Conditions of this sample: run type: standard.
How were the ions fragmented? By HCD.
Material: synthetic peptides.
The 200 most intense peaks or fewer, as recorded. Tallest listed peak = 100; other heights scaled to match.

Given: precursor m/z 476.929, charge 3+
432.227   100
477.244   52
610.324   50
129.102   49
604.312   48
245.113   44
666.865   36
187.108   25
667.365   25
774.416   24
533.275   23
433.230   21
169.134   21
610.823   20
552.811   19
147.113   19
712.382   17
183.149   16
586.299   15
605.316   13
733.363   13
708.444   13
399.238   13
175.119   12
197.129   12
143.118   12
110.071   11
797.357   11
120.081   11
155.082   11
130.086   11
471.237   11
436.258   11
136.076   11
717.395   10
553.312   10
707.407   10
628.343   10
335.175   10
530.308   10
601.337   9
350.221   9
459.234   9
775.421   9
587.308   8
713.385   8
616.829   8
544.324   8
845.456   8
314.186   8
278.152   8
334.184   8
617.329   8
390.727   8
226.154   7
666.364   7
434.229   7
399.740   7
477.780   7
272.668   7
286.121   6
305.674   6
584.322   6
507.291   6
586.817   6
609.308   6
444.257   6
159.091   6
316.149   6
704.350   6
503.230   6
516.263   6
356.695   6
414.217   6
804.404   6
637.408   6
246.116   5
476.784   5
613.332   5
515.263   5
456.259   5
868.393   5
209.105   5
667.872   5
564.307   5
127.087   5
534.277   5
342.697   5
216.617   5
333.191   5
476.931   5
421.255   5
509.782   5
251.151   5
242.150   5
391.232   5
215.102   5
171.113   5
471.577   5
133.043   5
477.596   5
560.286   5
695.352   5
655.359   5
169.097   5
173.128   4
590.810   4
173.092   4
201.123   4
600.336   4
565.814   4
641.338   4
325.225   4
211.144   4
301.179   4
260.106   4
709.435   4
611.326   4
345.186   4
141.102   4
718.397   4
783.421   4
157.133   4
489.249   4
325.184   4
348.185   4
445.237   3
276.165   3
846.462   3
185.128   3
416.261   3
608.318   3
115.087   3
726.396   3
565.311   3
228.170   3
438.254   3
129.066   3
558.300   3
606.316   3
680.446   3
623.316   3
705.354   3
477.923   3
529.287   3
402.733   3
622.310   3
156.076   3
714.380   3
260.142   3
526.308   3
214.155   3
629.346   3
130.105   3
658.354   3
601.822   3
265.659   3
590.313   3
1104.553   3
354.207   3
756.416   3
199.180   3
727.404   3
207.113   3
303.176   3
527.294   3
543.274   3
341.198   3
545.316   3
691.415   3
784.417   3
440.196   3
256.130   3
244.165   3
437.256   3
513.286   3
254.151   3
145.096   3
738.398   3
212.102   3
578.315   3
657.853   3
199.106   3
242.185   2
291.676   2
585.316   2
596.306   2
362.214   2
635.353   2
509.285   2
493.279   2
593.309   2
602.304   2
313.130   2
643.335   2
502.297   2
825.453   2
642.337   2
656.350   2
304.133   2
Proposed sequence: PVKMQAGIATPGMK
How sure: 99%
Molecular formula: C62H109N17O17S2
Calculated mass: 1427.7629 Da
Share of listed intensity explained: 37%
Precursor neutral mass: 1427.765 Da
Order not fixed by the main ion series: none
Peak annotations: y1-H2O = 129.102 | y1-NH3 = 130.086 | y1-H2O M+1 = 130.105 | y1 = 147.113 | a2 = 169.134 | b2 = 197.129 | y4 2+ = 216.617 | internal AGI = 242.150 | internal TPG = 256.130 | y2-H2O = 260.142 | y2 = 278.152 | internal PGM = 286.121 | b3 = 325.225 | y3 = 335.175 | b7-NH3 2+ = 348.185 | b7 2+ = 356.695 | y4-H2O = 414.217 | y4 = 432.227 | y4 M+1 = 433.230 | y4 M+2 = 434.229 | b4-H2O = 438.254 | b4 = 456.259 | internal KMQA = 459.234 | prec 3+ = 476.931 | y5-H2O = 515.263 | y5 = 533.275 | y5 M+1 = 534.277 | b5 = 584.322 | y6-H2O = 586.299 | y6 = 604.312 | y6 M+1 = 605.316 | y6 M+2 = 606.316 | y12-NH3 2+ = 608.318 | y12 2+ = 616.829 | y12 2+ M+1 = 617.329 | b6 = 655.359 | y13-NH3 2+ = 657.853 | y13-NH3 2+ M+1 = 658.354 | y13 2+ = 666.364 | b7-NH3 = 695.352 | b7 = 712.382 | b7 M+1 = 713.385 | y7 = 717.395 | y7 M+1 = 718.397 | y8 = 774.416 | y8 M+1 = 775.421 | y9 = 845.456 | y9 M+1 = 846.462 | y11 = 1104.553